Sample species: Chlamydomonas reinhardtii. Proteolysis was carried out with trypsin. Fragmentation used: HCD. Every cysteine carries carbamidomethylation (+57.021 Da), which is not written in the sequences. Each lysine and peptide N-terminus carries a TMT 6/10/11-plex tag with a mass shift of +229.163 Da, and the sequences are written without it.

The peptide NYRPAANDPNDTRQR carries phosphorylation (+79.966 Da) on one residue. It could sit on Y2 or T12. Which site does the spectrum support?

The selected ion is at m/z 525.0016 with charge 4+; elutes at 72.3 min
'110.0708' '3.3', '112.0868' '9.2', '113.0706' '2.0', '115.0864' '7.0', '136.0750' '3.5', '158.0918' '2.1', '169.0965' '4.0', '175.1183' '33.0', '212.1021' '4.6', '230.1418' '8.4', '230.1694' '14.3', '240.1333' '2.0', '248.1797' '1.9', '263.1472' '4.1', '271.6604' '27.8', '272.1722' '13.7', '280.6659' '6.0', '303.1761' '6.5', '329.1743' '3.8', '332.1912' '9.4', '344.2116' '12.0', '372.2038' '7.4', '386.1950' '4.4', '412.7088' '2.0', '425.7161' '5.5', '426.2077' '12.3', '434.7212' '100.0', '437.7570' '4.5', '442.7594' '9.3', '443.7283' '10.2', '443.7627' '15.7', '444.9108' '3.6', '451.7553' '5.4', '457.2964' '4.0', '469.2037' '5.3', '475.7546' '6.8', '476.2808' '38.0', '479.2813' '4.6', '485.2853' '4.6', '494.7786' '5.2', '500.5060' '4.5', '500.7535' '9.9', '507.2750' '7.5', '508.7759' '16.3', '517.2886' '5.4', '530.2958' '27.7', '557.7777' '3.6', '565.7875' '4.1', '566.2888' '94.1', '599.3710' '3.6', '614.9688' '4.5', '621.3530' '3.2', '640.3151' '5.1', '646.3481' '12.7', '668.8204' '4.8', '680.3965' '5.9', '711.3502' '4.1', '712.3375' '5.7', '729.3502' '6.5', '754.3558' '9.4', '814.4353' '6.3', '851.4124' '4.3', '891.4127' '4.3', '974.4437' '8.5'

T12, not Y2, is consistent with b3++ at 332.1912, b7++ at 508.7759 and b8++ at 566.2888. Localized to T12: NYRPAANDPNDT[Phospho]RQR.

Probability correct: 99%
Explained peaks: 112.0868 -> R-NH3 immonium; 136.0750 -> Y immonium; 158.0918 -> y1-NH3; 169.0965 -> int(PA); 175.1183 -> y1; 212.1021 -> int(PN); 230.1418 -> y3++; 230.1694 -> tag ion; 240.1333 -> int(PAA); 271.6604 -> y4-H3PO4++; 303.1761 -> y2; 329.1743 -> y5-H3PO4++; 332.1912 -> b3++; 344.2116 -> b1; 372.2038 -> b4-NH3++; 386.1950 -> y6-H3PO4++; 434.7212 -> y7-H3PO4++; 451.7553 -> b6++; 469.2037 -> int(PAAND); 479.2813 -> a2; 500.5060 -> p-H3PO4++++; 500.7535 -> p-H3PO4++++ 13C; 507.2750 -> b2; 508.7759 -> b7++; 557.7777 -> b8-NH3++; 566.2888 -> b8++; 646.3481 -> b3-NH3; 668.8204 -> y12-H3PO4++; 729.3502 -> b11++; 814.4353 -> b5-NH3